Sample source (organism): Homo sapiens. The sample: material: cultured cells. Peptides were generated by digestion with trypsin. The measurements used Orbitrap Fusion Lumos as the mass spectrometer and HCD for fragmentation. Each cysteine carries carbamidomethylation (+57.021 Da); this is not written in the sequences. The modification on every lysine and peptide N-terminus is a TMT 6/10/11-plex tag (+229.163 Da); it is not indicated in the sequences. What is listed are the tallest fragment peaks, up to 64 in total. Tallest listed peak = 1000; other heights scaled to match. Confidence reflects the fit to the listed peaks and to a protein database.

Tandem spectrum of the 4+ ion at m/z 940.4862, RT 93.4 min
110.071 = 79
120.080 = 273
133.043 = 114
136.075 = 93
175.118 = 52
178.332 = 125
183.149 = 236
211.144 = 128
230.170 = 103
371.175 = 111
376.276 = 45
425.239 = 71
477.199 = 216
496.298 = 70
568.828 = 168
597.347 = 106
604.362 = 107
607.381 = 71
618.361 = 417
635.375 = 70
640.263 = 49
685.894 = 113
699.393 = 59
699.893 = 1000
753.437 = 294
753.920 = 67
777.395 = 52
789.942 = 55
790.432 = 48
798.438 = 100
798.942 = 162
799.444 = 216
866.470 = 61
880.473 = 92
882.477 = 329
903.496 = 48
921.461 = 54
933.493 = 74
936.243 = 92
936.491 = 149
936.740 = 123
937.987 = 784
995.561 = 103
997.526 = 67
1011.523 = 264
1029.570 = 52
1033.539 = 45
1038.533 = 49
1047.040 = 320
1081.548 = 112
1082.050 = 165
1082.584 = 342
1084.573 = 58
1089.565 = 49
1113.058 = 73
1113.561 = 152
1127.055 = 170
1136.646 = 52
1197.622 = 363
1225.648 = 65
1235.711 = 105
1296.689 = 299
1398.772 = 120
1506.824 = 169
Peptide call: TGNKYNVYPTYDFACPIVDSIEGVTHALR
Estimated probability: 0.99
Modifications: only the fixed ones | Calculated mass: 3757.9180 Da | Explained intensity: 78% | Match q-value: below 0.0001 | Protein: Bifunctional glutamate/proline--tRNA ligase (EPRS1, P07814) | Measured neutral mass: 3757.916 Da | Residues the ladder does not order: T1-N6, P9-T10, P16-I17, G23-V24, H26-L28
Fragment assignments: 699.893 = b8²⁺ | 937.987 = b12²⁺ | 618.361 = b7²⁺ | 1197.622 = y11 | 1082.584 = y10 | 882.477 = y8 | 1047.040 = b14²⁺ | 1296.689 = y12 | 753.437 = y7 | 120.080 = immonium F | 1011.523 = b13²⁺ | 183.149 = internal PI-CO | 477.199 = internal PTYD | 799.444 = b10²⁺ M+1 | 1127.055 = b15²⁺ | 1506.824 = y14 | 568.828 = b6²⁺ | 798.942 = b10²⁺ | 211.144 = internal PI | 1398.772 = b8 | 133.043 = immonium C(cam) | 371.175 = internal CPI | 597.347 = y5 | 1235.711 = b7 | 995.561 = y9 | 230.170 = tag ion | 136.075 = immonium Y | 880.473 = b11²⁺ | 110.071 = immonium H | 425.239 = internal PIVD | 496.298 = y4 | 635.375 = internal NKY | 753.920 = y14²⁺ | 789.942 = b10-H2O²⁺ | 175.118 = y1 | 1136.646 = b6 | 1038.533 = b14-NH3²⁺ | 790.432 = b10-NH3²⁺